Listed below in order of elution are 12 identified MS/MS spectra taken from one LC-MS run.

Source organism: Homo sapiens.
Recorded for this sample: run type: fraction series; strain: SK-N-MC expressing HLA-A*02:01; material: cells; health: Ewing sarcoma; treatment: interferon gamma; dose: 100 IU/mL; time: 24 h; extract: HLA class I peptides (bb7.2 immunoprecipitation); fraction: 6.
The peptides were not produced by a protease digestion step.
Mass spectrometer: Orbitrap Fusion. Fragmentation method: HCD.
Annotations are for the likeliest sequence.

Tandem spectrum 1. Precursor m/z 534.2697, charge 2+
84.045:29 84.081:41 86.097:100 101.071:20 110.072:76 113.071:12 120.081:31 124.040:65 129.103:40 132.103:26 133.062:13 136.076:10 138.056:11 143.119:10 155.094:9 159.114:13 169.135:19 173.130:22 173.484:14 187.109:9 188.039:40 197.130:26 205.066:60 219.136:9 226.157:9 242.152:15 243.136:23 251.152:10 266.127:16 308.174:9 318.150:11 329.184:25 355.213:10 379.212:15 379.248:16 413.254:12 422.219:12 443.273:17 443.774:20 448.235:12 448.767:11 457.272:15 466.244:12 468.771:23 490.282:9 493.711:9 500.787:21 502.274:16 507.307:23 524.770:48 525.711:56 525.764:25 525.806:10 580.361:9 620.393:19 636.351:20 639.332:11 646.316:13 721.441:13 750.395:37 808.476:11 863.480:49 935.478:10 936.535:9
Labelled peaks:
133.06	y1 +N
329.18	y3 +PV
466.24	y4 +H
636.35	y6 +GL
750.40	y7 +N
863.48	y8 +I
205.07	b2 +GM(+15.99)
318.15	b3 +I
935.48	b9
448.24	y4-H2O
502.27	parent-CH4SO++
525.76	parent-NH3++
308.17	internal GLH
422.22	internal NGLH
86.10	immonium L/I
110.07	immonium H
Proposed sequence: GM(+15.99)INGLHPVN
Certainty: confident
Calculated mass: 1066.5230 Da | Species: Homo sapiens | Neutral mass: 1066.525 Da
Likely also present: KLHQITSQL (2+, m/z 534.31): y1 132.10, b3 379.25, b4 507.31, b5 620.39, b6 721.44, b7 808.48, b8 936.54

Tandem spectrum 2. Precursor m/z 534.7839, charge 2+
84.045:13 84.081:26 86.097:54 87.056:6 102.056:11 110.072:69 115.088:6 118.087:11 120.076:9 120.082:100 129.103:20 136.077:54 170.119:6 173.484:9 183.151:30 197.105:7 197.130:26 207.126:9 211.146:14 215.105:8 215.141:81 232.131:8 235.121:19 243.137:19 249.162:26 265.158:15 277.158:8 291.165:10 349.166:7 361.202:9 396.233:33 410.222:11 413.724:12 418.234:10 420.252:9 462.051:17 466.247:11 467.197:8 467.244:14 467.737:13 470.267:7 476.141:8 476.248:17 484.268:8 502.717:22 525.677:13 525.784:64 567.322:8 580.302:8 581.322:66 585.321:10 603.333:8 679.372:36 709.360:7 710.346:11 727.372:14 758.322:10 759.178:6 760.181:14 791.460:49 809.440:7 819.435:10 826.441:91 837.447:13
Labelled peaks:
118.09	y1 +V
232.13	y2 +N
466.25	y4 +PH
679.37	y6 +GR
826.44	y7 +F
413.72	y7++
470.27	y8++ +L
243.14	b2 +EL
603.33	b5 +FGR
837.45	b7 +PH
476.25	b8++ +N
215.11	y2-NH3
585.32	b5-H2O
819.44	b7-H2O
410.22	b7-H2O++
467.24	b8-H2O++
467.74	b8-NH3++
102.06	a1
215.14	a2
525.78	parent-H2O++
207.13	internal PH-CO
235.12	internal PH
349.17	internal PHN
361.20	internal FGR
84.05	immonium E-H2O
86.10	immonium L/I
87.06	immonium N
110.07	immonium H
120.08	immonium F
Proposed sequence: ELFGRPHNV
Certainty: confident
Calculated mass: 1067.5512 Da | Species: Homo sapiens | Neutral mass: 1067.553 Da

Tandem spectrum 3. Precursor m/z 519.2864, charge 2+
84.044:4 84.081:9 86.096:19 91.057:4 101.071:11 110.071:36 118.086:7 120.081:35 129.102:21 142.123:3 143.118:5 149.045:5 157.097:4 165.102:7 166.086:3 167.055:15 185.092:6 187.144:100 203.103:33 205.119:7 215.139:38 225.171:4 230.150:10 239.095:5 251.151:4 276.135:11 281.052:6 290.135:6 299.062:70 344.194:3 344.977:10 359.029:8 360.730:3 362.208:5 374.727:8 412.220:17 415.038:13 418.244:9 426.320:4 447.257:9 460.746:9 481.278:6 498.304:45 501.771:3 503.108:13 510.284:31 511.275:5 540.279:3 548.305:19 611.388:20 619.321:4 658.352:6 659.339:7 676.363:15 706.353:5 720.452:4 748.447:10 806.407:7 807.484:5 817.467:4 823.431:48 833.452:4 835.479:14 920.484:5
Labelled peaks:
118.09	y1 +V
205.12	y2 +S
447.26	y4 +KN
548.31	y5 +T
676.36	y6 +Q
823.43	y7 +F
412.22	y7++
215.14	b2 +TL
362.21	b3 +F
833.45	b7
920.48	b8 +S
460.75	b8++
658.35	y6-H2O
659.34	y6-NH3
806.41	y7-NH3
344.19	b3-H2O
187.14	a2
510.28	parent-H2O++
230.15	internal TK
276.14	internal FQ
84.04	immonium Q-NH3
84.08	immonium K-NH3
86.10	immonium L/I
101.07	immonium Q
120.08	immonium F
Proposed sequence: TLFQTKNSV
Certainty: confident
Calculated mass: 1036.5553 Da | Species: Homo sapiens | Neutral mass: 1036.558 Da

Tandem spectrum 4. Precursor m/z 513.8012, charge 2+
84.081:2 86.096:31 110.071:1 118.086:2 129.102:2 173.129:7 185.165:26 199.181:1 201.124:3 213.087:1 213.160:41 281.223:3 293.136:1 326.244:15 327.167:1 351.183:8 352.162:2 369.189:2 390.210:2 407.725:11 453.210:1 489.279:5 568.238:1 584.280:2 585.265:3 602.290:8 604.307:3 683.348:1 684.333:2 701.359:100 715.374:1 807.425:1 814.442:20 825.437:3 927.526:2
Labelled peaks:
118.09	y1 +V
489.28	y4 +RTN
604.31	y5 +D
701.36	y6 +P
351.18	y6++
814.44	y7 +I
407.73	y7++
927.53	y8 +L
213.16	b2 +VL
326.24	b3 +I
683.35	y6-H2O
684.33	y6-NH3
185.17	a2
213.09	internal PD
369.19	internal PDR
584.28	internal PDRTN
86.10	immonium L/I
Proposed sequence: VLIPDRTNV
Certainty: confident
Calculated mass: 1025.5869 Da | Species: Homo sapiens | Neutral mass: 1025.588 Da

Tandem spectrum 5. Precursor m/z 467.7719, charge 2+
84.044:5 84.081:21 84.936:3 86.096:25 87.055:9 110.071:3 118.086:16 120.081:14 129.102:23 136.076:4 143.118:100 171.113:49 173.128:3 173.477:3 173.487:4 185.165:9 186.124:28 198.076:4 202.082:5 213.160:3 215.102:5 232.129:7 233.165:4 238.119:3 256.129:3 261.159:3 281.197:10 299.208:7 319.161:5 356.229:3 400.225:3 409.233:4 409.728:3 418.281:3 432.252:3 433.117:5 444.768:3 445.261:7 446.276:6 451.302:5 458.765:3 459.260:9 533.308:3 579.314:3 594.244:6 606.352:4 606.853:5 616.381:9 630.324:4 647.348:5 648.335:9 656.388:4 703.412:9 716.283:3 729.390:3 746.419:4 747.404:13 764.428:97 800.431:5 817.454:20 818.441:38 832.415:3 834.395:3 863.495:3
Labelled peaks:
118.09	y1 +V
232.13	y2 +N
319.16	y3 +S
579.31	y5 +IF
764.43	y7 +GK
863.50	y8 +V
432.25	y8++
171.11	b2 +AV
356.23	b4 +GK
616.38	b6 +IF
703.41	b7 +S
817.45	b8 +N
409.23	b8++
215.10	y2-NH3
746.42	y7-H2O
747.40	y7-NH3
451.30	b5-H2O
800.43	b8-NH3
400.23	b8-H2O++
143.12	a2
458.77	parent-H2O++
459.26	parent-NH3++
186.12	internal GK
202.08	internal SN
233.17	internal IF-CO
261.16	internal IF
299.21	internal GKI
446.28	internal GKIF
84.08	immonium K-NH3
86.10	immonium L/I
87.06	immonium N
120.08	immonium F
Proposed sequence: AVGKIFSNV
Certainty: confident
Calculated mass: 933.5284 Da | Species: Homo sapiens | Neutral mass: 933.529 Da

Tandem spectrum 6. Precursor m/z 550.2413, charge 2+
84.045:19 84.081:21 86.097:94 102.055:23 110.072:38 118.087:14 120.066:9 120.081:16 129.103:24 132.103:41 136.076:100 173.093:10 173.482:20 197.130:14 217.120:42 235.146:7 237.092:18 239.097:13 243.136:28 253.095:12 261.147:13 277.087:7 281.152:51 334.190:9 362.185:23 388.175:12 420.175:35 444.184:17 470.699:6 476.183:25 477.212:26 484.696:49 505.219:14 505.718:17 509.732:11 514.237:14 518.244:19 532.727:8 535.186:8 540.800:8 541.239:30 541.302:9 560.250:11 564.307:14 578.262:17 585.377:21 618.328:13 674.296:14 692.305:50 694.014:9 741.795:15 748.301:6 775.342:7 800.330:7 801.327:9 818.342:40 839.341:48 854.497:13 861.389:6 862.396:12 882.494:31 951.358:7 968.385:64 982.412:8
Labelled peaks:
132.10	y1 +L
261.15	y2 +E
362.19	b3 +(-17.03)-QLH
477.21	b4 +D
578.26	b5 +T
692.31	b6 +N
839.34	b7 +M(+15.99)
420.18	b7++
968.39	b8 +E
484.70	b8++
243.14	y2-H2O
560.25	b5-H2O
674.30	b6-H2O
775.34	b7-CH4SO
951.36	b8-NH3
476.18	b8-NH3++
84.05	a1
197.13	a2
334.19	a3
518.24	parent-CH4SO++
541.24	parent-H2O++
253.10	internal HD
277.09	internal M(+15.99)E
86.10	immonium L/I
102.06	immonium E
110.07	immonium H
Proposed sequence: (-17.03)-QLHDTNM(+15.99)EL
Certainty: confident
Calculated mass: 1098.4652 Da | Species: Homo sapiens | Neutral mass: 1098.468 Da

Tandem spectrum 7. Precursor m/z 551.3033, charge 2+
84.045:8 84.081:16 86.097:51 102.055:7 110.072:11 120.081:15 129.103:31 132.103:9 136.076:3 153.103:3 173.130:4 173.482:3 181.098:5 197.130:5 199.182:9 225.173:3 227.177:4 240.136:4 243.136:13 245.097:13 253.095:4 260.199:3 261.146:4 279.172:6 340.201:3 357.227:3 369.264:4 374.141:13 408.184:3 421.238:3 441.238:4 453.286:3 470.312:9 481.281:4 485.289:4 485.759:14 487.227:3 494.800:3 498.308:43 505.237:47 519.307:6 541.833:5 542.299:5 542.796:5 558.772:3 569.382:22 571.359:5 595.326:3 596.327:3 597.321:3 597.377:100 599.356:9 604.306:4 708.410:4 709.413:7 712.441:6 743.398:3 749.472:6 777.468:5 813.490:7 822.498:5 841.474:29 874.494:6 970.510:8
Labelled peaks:
132.10	y1 +L
261.15	y2 +E
408.18	y3 +M(+15.99)
505.24	y4 +P
604.31	y5 +V
369.26	b3 +RLV
498.31	b4 +E
597.38	b5 +V
841.47	b7 +PM(+15.99)
421.24	b7++
970.51	b8 +E
485.76	b8++
243.14	y2-H2O
441.24	y4-CH4SO
487.23	y4-H2O
481.28	b4-NH3
777.47	b7-CH4SO
470.31	a4
569.38	a5
519.31	parent-CH4SO++
542.30	parent-H2O++
542.80	parent-NH3++
197.13	internal VP
245.10	internal PM(+15.99)
374.14	internal PM(+15.99)E
84.05	immonium E-H2O
86.10	immonium L/I
102.06	immonium E
Proposed sequence: RLVEVPM(+15.99)EL
Certainty: confident
Calculated mass: 1100.5900 Da | Species: Homo sapiens | Neutral mass: 1100.592 Da

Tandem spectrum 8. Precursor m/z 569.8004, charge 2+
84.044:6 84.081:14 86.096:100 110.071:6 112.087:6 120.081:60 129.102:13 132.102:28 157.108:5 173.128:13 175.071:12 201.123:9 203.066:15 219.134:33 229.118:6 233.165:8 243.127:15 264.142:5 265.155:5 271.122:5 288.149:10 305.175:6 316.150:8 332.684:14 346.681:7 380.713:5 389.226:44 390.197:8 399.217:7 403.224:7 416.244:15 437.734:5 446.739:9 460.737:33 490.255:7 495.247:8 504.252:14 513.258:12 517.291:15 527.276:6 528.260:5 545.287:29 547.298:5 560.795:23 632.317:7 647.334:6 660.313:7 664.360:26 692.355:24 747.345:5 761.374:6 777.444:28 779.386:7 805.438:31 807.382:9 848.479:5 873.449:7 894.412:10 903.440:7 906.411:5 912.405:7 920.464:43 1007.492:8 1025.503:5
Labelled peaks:
132.10	y1 +L
219.13	y2 +S
288.15	b2 +RM
416.24	b3 +K
545.29	b4 +E
692.36	b5 +F
346.68	b5++
805.44	b6 +L
403.22	b6++
920.46	b7 +D
460.74	b7++
1007.49	b8 +S
504.25	b8++
201.12	y2-H2O
316.15	y3-H2O
271.12	b2-NH3
399.22	b3-NH3
527.28	b4-H2O
528.26	b4-NH3
264.14	b4-H2O++
903.44	b7-NH3
495.25	b8-H2O++
517.29	a4
664.36	a5
777.44	a6
560.80	parent-H2O++
175.07	internal DS-CO
203.07	internal DS
229.12	internal LD
84.04	immonium E-H2O
84.08	immonium K-NH3
86.10	immonium L/I
112.09	immonium R-NH3
120.08	immonium F
Proposed sequence: RMKEFLDSL
Certainty: confident
Calculated mass: 1137.5852 Da | Species: Homo sapiens | Neutral mass: 1137.586 Da

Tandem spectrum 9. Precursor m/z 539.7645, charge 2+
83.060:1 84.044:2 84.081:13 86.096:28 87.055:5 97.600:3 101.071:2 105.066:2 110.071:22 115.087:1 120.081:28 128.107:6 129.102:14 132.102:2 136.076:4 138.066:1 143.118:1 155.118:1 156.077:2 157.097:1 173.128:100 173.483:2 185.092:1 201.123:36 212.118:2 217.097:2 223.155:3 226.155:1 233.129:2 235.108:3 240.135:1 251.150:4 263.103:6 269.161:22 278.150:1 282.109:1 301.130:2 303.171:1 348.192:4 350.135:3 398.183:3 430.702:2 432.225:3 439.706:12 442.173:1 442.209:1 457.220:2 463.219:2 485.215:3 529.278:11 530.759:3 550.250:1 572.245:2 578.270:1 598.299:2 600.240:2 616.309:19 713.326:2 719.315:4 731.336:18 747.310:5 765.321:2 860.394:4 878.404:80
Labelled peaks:
132.10	y1 +L
269.16	y2 +H
432.23	y3 +Y
529.28	y4 +P
616.31	y5 +S
731.34	y6 +D
878.40	y7 +F
439.71	y7++
201.12	b2 +SI
348.19	b3 +F
463.22	b4 +D
550.25	b5 +S
251.15	y2-H2O
598.30	y5-H2O
713.33	y6-H2O
860.39	y7-H2O
430.70	y7-H2O++
173.13	a2
530.76	parent-H2O++
157.10	internal SP-CO
185.09	internal SP
235.11	internal FD-CO
263.10	internal FD
301.13	internal YH
350.14	internal FDS
398.18	internal PYH
485.22	internal SPYH
86.10	immonium L/I
110.07	immonium H
120.08	immonium F
136.08	immonium Y
Proposed sequence: SIFDSPYHL
Certainty: confident
Calculated mass: 1077.5131 Da | Species: Homo sapiens | Neutral mass: 1077.514 Da

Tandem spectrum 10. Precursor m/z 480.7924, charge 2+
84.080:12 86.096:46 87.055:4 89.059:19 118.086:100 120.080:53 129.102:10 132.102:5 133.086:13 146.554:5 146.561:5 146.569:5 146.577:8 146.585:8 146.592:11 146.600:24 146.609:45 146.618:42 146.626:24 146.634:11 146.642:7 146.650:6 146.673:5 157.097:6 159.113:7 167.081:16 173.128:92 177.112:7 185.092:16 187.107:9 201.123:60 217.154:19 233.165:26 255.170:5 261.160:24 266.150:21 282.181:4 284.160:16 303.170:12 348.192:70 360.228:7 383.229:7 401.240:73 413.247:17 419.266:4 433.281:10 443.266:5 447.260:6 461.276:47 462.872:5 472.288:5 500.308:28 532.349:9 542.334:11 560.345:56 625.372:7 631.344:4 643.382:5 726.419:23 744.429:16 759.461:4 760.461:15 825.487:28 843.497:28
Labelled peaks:
118.09	y1 +V
217.15	y2 +V
401.24	y4 +PS
500.31	y5 +V
760.46	y7 +FI
201.12	b2 +SL
348.19	b3 +F
461.28	b4 +I
560.35	b5 +V
744.43	b7 +PS
843.50	b8 +V
383.23	y4-H2O
443.27	b4-H2O
542.33	b5-H2O
726.42	b7-H2O
825.49	b8-H2O
173.13	a2
433.28	a4
532.35	a5
157.10	internal PS-CO
159.11	internal SV-CO
167.08	internal PS-H2O
185.09	internal PS
187.11	internal SV
233.17	internal LF-CO
261.16	internal LF
266.15	internal VPS-H2O
284.16	internal VPS
360.23	internal FIV
86.10	immonium L/I
120.08	immonium F
Proposed sequence: SLFIVPSVV
Certainty: confident
Calculated mass: 959.5692 Da | Species: Homo sapiens | Neutral mass: 959.570 Da

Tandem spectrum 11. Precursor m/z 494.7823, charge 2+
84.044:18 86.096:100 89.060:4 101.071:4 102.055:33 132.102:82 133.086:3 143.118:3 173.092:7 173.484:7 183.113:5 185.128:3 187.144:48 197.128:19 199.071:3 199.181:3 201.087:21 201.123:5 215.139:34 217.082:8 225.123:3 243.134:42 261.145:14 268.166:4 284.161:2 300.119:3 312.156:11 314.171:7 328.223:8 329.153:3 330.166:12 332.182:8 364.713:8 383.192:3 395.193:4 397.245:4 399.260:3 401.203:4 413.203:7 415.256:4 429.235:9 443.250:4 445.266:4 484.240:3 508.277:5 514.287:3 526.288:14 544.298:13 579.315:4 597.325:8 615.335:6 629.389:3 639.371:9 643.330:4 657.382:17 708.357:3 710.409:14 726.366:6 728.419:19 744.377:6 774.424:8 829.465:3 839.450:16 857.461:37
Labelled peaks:
132.10	y1 +L
261.15	y2 +E
332.18	y3 +A
445.27	y4 +I
774.42	y7 +LSE
215.14	b2 +TL
328.22	b3 +L
415.26	b4 +S
544.30	b5 +E
657.38	b6 +I
728.42	b7 +A
857.46	b8 +E
243.13	y2-H2O
314.17	y3-H2O
643.33	y6-H2O
197.13	b2-H2O
397.25	b4-H2O
526.29	b5-H2O
639.37	b6-H2O
710.41	b7-H2O
839.45	b8-H2O
187.14	a2
629.39	a6
829.47	a8
173.09	internal AE-CO
183.11	internal LS-H2O
185.13	internal IA
199.07	internal SE-H2O
201.09	internal AE
201.12	internal LS
217.08	internal SE
312.16	internal LSE-H2O
330.17	internal LSE
401.20	internal SEIA
443.25	internal LLSE
84.04	immonium E-H2O
86.10	immonium L/I
102.06	immonium E
Proposed sequence: TLLSEIAEL
Certainty: confident
Calculated mass: 987.5488 Da | Species: Homo sapiens | Neutral mass: 987.550 Da

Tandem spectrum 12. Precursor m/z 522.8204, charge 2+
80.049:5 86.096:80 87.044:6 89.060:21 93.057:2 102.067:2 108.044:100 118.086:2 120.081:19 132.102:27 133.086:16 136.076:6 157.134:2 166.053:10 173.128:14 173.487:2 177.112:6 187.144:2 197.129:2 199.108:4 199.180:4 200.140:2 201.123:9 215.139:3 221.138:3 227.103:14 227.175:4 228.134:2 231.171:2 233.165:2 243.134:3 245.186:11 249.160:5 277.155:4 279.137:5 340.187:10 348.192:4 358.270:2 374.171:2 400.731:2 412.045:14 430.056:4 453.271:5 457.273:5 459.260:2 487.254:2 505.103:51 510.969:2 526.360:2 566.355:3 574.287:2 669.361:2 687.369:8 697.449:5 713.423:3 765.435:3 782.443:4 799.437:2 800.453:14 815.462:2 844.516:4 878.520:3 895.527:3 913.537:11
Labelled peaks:
132.10	y1 +I
245.19	y2 +L
358.27	y3 +L
697.45	y6 +PEI
844.52	y7 +F
201.12	b2 +SL
348.19	b3 +F
574.29	b5 +PE
687.37	b6 +I
800.45	b7 +L
913.54	b8 +L
227.18	y2-H2O
669.36	b6-H2O
782.44	b7-H2O
895.53	b8-H2O
173.13	a2
340.19	internal PEI
374.17	internal FPE
453.27	internal PEIL
487.25	internal LFPE
566.36	internal PEILL
86.10	immonium L/I
120.08	immonium F
Proposed sequence: SLFPEILLI
Certainty: confident
Calculated mass: 1043.6267 Da | Species: Homo sapiens | Neutral mass: 1043.626 Da